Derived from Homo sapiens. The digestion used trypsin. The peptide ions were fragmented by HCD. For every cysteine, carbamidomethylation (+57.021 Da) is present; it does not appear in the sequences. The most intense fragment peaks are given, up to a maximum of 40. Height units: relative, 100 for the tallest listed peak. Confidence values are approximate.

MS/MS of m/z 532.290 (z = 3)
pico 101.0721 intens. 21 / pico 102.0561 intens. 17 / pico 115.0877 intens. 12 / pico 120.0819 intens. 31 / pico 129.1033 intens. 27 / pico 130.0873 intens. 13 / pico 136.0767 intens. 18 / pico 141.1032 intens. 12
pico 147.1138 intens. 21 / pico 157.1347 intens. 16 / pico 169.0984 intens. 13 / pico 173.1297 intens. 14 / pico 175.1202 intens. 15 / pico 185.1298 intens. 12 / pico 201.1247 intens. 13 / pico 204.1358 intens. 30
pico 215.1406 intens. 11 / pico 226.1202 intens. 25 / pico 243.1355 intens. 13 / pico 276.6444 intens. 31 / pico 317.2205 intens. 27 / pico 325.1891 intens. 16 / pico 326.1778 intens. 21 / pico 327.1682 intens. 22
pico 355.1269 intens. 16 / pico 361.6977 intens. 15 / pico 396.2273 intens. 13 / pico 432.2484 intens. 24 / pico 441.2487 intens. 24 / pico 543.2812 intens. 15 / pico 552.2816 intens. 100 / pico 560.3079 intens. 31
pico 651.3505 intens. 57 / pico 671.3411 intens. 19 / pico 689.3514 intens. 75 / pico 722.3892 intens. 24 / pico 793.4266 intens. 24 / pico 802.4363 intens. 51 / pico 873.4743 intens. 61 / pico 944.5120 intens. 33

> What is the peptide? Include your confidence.
* APASPQVAALEQDLGK (high, 98%)

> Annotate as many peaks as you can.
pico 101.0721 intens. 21 imm(Q) / pico 102.0561 intens. 17 imm(E) / pico 115.0877 intens. 12 none / pico 120.0819 intens. 31 none / pico 129.1033 intens. 27 y(1)-H2O / pico 130.0873 intens. 13 y(1)-NH3 / pico 136.0767 intens. 18 none / pico 141.1032 intens. 12 a(2)
pico 147.1138 intens. 21 y(1) / pico 157.1347 intens. 16 internal-AL-CO / pico 169.0984 intens. 13 b(2) / pico 173.1297 intens. 14 none / pico 175.1202 intens. 15 none / pico 185.1298 intens. 12 internal-AL / pico 201.1247 intens. 13 none / pico 204.1358 intens. 30 y(2)
pico 215.1406 intens. 11 internal-LE-CO / pico 226.1202 intens. 25 internal-PQ / pico 243.1355 intens. 13 internal-LE / pico 276.6444 intens. 31 none / pico 317.2205 intens. 27 y(3) / pico 325.1891 intens. 16 internal-PQV / pico 326.1778 intens. 21 none / pico 327.1682 intens. 22 b(4)
pico 355.1269 intens. 16 none / pico 361.6977 intens. 15 none / pico 396.2273 intens. 13 internal-PQVA / pico 432.2484 intens. 24 y(4) / pico 441.2487 intens. 24 none / pico 543.2812 intens. 15 y(5)-NH3 / pico 552.2816 intens. 100 b(6) / pico 560.3079 intens. 31 y(5)
pico 651.3505 intens. 57 b(7) / pico 671.3411 intens. 19 y(6)-H2O / pico 689.3514 intens. 75 y(6) / pico 722.3892 intens. 24 b(8) / pico 793.4266 intens. 24 b(9) / pico 802.4363 intens. 51 y(7) / pico 873.4743 intens. 61 y(8) / pico 944.5120 intens. 33 y(9)

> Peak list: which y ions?
y1, y2, y3, y4, y5, y6, y7, y8 and y9.